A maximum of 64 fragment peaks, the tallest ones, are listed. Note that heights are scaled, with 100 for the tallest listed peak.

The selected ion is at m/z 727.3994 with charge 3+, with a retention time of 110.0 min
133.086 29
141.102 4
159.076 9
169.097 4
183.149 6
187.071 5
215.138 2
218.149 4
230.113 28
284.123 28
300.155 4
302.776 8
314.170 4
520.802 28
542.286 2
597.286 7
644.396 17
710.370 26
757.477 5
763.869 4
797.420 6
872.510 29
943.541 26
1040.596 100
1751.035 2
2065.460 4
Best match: SAALANAELGELPADIAELIAK - fairly high
Modified residues: none
Formula: C96H162N24O33
Calculated mass: 2179.1736 Da
Precursor mass error: +1.3 ppm
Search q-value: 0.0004
Observed mass: 2179.176 Da
Matched peaks: 1040.596 y10; 872.510 y8; 230.113 b3; 520.802 y10(2+); 284.123 int PAD; 943.541 y9; 644.396 y6; 159.076 b2; 597.286 int PADIAE; 757.477 y7; 187.071 int GE; 169.097 int PA; 141.102 int PA-CO; 314.170 int AEL; 300.155 int ELG; 218.149 y2

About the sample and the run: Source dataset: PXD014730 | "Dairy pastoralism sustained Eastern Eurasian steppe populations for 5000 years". Sample details: organism: Homo sapiens (ancient); material: dental calculus; extract: demineralized, SP3 protein extraction. The proteins had been digested by trypsin. Measurements were performed with Q Exactive as the instrument.